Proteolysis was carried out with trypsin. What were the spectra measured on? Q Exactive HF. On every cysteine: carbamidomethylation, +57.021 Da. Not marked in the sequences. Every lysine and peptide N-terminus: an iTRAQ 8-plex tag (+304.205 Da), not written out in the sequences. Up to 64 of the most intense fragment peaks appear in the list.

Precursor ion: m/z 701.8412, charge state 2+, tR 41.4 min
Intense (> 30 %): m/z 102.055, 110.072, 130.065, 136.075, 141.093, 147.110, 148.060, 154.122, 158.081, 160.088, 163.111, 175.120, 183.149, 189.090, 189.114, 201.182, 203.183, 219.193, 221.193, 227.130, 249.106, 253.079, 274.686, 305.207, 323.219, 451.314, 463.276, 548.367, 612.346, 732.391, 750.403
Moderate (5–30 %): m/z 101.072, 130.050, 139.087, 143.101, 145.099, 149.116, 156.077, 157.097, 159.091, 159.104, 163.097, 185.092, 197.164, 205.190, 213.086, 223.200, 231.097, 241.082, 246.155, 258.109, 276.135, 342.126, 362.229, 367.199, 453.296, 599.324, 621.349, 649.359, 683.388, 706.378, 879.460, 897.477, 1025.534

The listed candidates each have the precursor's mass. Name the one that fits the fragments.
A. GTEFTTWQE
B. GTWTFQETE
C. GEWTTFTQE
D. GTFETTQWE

Answer: B (GTWTFQETE). Series b and y, matched ions: 3 for A, 8 for B, 3 for C and 3 for D.

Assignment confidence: 99%
Assignments:
y1	148.060
b4	750.403
y2	249.106
b4-H2O	732.391
b2	463.276
imm(E)	102.055
b3	649.359
imm(Q)	101.072
b6	1025.534
b5	897.477
b1	362.229
y1-H2O	130.050
y2-H2O	231.097
b5-H2O	879.460
imm(W)	159.091